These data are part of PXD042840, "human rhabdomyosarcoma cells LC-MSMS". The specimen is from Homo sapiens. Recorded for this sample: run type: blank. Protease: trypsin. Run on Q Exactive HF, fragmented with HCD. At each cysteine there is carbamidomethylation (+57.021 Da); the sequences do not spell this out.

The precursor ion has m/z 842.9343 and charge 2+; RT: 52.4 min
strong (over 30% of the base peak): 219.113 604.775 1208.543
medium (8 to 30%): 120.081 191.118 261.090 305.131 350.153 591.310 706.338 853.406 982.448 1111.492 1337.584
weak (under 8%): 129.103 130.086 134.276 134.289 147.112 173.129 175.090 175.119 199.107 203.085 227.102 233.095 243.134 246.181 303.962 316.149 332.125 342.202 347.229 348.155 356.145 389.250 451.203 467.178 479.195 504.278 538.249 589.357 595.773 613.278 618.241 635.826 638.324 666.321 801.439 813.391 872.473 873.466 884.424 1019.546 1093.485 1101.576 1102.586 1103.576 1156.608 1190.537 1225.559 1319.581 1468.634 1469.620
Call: SLDVNHFAPDELTVK
Certainty: 0.99
PTMs: none
Calculated monoisotopic mass: 1683.8468 Da
Precursor mass error: +4.3 ppm
Matched intensity: 31%
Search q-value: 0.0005
From protein: Heat shock protein beta-1 (HSPB1, P04792)
Position in protein: 98-112
Organism: Homo sapiens
Stretches of unproven order: S1-D3, P9-D10
Peak identities: immonium F 120.081, y1-H2O 129.103, y1-NH3 130.086, y1 147.112, a2 173.129, FA-CO internal 191.118, FA internal 219.113, EL internal 243.134, y2 246.181, b3 316.149, y3 347.229, y5 589.357, b11-NH3++ 604.775, b11++ 613.278, y11++ 635.826, a6 638.324, b6 666.321, y7 801.439, b7 813.391, y8 872.473, b8 884.424, y9 1019.546, y10 1156.608, b11 1225.559